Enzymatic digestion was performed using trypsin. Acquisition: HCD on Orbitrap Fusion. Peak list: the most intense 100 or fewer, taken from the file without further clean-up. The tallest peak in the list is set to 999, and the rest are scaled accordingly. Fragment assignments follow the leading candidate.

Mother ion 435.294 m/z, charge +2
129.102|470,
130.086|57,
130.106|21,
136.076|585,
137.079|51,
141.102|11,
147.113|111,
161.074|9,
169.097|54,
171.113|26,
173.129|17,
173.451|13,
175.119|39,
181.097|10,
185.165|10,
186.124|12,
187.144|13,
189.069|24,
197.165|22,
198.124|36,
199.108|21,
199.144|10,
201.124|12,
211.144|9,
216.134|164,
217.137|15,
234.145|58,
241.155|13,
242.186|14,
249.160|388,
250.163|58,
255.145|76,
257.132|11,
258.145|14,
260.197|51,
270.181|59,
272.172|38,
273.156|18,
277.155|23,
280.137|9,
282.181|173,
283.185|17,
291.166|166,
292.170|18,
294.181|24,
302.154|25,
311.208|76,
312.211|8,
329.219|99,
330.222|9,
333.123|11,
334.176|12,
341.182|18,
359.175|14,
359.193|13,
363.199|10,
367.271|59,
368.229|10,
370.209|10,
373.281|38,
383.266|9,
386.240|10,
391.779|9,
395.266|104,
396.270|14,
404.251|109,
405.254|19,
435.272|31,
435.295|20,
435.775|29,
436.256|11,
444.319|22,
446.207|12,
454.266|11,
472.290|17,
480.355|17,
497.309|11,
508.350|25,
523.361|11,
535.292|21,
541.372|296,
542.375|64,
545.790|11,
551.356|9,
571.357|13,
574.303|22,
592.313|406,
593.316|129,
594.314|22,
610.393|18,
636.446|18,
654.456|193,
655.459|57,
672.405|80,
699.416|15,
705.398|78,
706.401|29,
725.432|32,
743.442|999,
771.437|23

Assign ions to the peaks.
129.102 (y1-H2O); 249.160 (b5^2+); 541.372 (y5); 654.456 (y6); 282.181 (int(LPA)); 216.134 (b2); 147.113 (y1); 395.266 (int(LPAL)); 329.219 (b3); 311.208 (b3-H2O); 542.375 (y5 isotope); 130.086 (y1-NH3); 655.459 (y6 isotope); 260.197 (y2); 373.281 (y3); 198.124 (b2-H2O); 444.319 (y4); 130.106 (y1-H2O isotope); 199.108 (b2-NH3); 435.295 (parent^2+); 610.393 (b6); 283.185 (int(LPA) isotope); 217.137 (b2 isotope); 396.270 (int(LPAL) isotope); 242.186 (y2-H2O); 497.309 (b5); 391.779 (y7^2+); 383.266 (y7-NH3^2+); 330.222 (b3 isotope); 312.211 (b3-H2O isotope)

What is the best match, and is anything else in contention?
SKLPALLK
Conf.: 99%
Probably co-isolated: YIGMIGSK, charge 2, m/z 434.73; its peaks: 234.145 (y2); 277.155 (b2); 291.166 (y3); 334.176 (b3); 404.251 (y4); 535.292 (y5); 592.313 (y6); 705.398 (y7)